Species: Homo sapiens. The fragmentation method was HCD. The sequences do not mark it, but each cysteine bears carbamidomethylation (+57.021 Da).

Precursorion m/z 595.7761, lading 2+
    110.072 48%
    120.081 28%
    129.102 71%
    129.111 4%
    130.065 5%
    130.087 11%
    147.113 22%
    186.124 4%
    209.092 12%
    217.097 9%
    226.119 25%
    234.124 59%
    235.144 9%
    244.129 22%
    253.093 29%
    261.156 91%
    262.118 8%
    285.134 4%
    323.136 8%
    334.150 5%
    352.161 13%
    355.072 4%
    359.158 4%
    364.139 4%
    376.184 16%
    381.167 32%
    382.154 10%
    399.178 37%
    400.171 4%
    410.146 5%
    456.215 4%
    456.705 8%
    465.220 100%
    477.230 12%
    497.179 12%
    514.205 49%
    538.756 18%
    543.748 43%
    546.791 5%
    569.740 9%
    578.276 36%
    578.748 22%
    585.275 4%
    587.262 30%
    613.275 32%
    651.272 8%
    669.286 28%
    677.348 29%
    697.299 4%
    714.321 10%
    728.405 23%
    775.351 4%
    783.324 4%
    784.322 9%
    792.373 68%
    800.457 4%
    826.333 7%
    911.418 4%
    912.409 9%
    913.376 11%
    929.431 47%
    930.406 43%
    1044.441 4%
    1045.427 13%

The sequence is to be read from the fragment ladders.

Since the precursor at m/z 595.7761 has charge 2+, its neutral mass is 1189.538 Da.

y fragments, read from the C-terminus, starting with one water and one proton (19.018):
y1 147.113: +128.095 = K
y2 261.156: +114.043 = N
y3 376.184: +115.028 = D
y4 477.230: +101.046 = T
y5 578.276: +101.046 = T
y6 677.348: +99.072 = V
y7 792.373: +115.025 = D
y8 929.431: +137.058 = H
MH+ exceeds the last y ion by 261.11, corresponding to a gap that may be F + N (this step gives no order)

b ions read from the N-terminal end; the starting point is a proton (1.007):
b2 262.118: +261.111 = a gap that may be F + N (this step gives no order)
b3 399.178: +137.060 = H
b4 514.205: +115.027 = D
b5 613.275: +99.070 = V
b6 714.321: +101.046 = T
b8 930.406: +216.085 = a gap that may be D + T, or E + S (this step gives no order)
b9 1044.441: +114.035 = N
MH+ less water exceeds the last b ion by 128.09, corresponding to K

Sequence with mass gaps: {261.111}HDVTTDNK.

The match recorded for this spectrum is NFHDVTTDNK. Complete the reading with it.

261.111 = NF (calculated 261.111)
Calculated mass 1189.536 Da; observed 1189.538 Da.

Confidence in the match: confident, 99%
Matched peaks: {"y8++": 465.22, "y2": 261.16, "y1-H2O": 129.10, "y7": 792.37, "a2": 234.12, "b4": 514.21, "imm. H": 110.07, "y8": 929.43, "b8": 930.41, "b3": 399.18, "y5": 578.28, "b3-H2O": 381.17, "b5": 613.28, "parent-NH3++": 587.26, "internal HD": 253.09, "y6": 677.35, "imm. F": 120.08, "y2-NH3": 244.13, "y1": 147.11, "y9++": 538.76, "y3": 376.18, "internal HDV": 352.16, "y4": 477.23, "b4-NH3": 497.18, "y1-NH3": 130.09, "b8-NH3": 913.38, "b3-NH3": 382.15, "b6": 714.32, "y8-NH3": 912.41, "b2": 262.12, "y8-H2O": 911.42, "y3-NH3": 359.16, "a5": 585.28, "b6-NH3": 697.30, "internal FH": 285.13, "b9": 1044.44, "y8-H2O++": 456.22, "y7-NH3": 775.35}